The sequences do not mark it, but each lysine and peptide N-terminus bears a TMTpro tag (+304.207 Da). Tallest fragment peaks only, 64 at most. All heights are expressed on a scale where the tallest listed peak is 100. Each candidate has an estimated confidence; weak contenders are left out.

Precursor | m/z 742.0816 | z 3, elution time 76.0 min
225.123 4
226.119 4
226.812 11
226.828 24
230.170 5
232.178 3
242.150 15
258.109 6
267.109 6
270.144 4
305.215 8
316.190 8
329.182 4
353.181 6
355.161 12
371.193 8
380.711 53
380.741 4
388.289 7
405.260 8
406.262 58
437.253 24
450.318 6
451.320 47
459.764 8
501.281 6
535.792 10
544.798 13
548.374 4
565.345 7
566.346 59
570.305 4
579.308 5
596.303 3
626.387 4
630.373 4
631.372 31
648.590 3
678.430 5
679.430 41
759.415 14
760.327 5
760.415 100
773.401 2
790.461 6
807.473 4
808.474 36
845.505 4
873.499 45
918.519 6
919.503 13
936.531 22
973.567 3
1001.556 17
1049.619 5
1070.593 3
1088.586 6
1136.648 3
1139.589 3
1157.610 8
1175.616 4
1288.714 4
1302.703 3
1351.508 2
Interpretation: TPQELQSSLQELDK
Chance of being right: 0.99
Formula: C84[13C]14H164N20[15N]4O33 | Calculated mass: 2223.2244 Da | Precursor mass error: -0.6 ppm
Ion assignments:
mz,ion
226.119,internal PQ
242.150,internal LQ
258.109,internal QE
305.215,intact tag
329.182,internal LQS
353.181,internal QEL-H2O
355.161,internal PQE
371.193,internal QEL
406.262,b1
451.320,y1
459.764,y5-H2O++
566.346,y2
596.303,internal PQELQ
631.372,b3
679.430,y3
760.415,b4
790.461,y4-H2O
808.474,y4
845.505,a5
873.499,b5
918.519,y5-H2O
919.503,y5-NH3
936.531,y5
973.567,a6
1001.556,b6
1049.619,y6
1088.586,b7
1136.648,y7
1157.610,b8-H2O
1175.616,b8
1288.714,b9

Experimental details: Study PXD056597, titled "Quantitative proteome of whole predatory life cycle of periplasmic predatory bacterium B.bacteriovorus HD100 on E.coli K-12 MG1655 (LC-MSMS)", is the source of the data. In terms of species, the sample is from Bdellovibrio bacteriovorus HD100. The sample: strain: HD100 and K-12 MG1655; material: cell pellet; genotype: wild type; medium: Ca/HEPES buffer. Protease: trypsin. These spectra were measured on Orbitrap Fusion Lumos.